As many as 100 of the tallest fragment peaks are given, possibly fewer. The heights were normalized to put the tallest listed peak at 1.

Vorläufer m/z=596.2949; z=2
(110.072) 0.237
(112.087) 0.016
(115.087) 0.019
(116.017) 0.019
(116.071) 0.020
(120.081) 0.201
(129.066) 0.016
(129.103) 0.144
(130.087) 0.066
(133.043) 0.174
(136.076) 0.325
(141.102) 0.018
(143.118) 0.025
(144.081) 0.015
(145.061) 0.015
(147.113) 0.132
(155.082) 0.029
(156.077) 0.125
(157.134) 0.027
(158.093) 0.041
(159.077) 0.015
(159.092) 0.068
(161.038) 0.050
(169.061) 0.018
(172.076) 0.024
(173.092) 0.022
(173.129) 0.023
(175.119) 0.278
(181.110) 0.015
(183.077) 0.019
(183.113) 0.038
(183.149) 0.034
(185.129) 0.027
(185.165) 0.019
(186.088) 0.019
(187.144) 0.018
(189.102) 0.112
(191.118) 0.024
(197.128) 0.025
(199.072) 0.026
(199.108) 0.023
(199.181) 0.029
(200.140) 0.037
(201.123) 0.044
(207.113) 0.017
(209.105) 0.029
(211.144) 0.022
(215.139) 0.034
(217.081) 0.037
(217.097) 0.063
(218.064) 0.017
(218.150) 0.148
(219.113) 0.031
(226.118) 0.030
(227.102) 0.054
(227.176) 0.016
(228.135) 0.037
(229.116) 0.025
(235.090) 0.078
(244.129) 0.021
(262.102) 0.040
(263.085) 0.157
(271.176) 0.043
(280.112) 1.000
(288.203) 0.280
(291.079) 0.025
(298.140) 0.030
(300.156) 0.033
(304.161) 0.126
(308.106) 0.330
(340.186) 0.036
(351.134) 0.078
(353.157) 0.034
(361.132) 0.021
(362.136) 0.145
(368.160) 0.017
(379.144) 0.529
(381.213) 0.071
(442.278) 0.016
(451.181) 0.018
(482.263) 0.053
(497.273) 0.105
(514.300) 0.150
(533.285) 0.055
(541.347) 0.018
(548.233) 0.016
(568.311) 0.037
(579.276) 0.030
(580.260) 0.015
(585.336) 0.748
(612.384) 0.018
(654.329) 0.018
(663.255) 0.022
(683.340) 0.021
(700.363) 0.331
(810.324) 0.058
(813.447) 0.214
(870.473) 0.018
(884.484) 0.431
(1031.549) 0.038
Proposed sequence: C[Carbamidomethyl]FALDAPELR 0.99
Mods: carbamidomethylation on C1
Theoretical neutral mass: 1190.5754 Da
Precursor mass error: -0.1 ppm
Intensity explained: 61%
Bond coverage: 8 of 9
Order not shown by the fragments: P7-E8
Assigned peaks: 175.119 [y(1) +R], 288.203 [y(2) +L], 514.300 [y(4) +PE], 585.336 [y(5) +A], 700.363 [y(6) +D], 813.447 [y(7) +L], 884.484 [y(8) +A], 1031.549 [y(9) +F], 308.106 [b(2) +C[Carbamidomethyl]F], 379.144 [b(3) +A], 158.093 [y(1)-NH3], 271.176 [y(2)-NH3], 497.273 [y(4)-NH3], 568.311 [y(5)-NH3], 683.340 [y(6)-NH3], 361.132 [b(3)-H2O], 133.043 [a(1)], 280.112 [a(2)], 157.134 [int(AL-CO)], 185.129 [int(AL)], 191.118 [int(FA-CO)], 199.108 [int(PE-CO)], 201.123 [int(LD-CO)], 219.113 [int(FA)], 227.102 [int(PE)], 229.116 [int(LD)], 298.140 [int(APE)], 300.156 [int(ALD)], 340.186 [int(PEL)], 112.087 [immonium R-NH3], 120.081 [immonium F]

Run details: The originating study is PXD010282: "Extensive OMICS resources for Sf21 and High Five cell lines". The study covers Spodoptera frugiperda and Trichoplusia ni. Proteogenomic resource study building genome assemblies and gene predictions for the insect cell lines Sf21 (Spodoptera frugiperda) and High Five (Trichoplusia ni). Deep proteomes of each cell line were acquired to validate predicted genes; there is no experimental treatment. The sample: strain: Sf21; material: cells; extract: tryptic peptides, high pH reversed-phase prefractionated; method: MaxQuant Andromeda peak list, HCD FTMS. The digestion used trypsin. Fragments with a clear isotope pattern were recalculated as singly charged ions.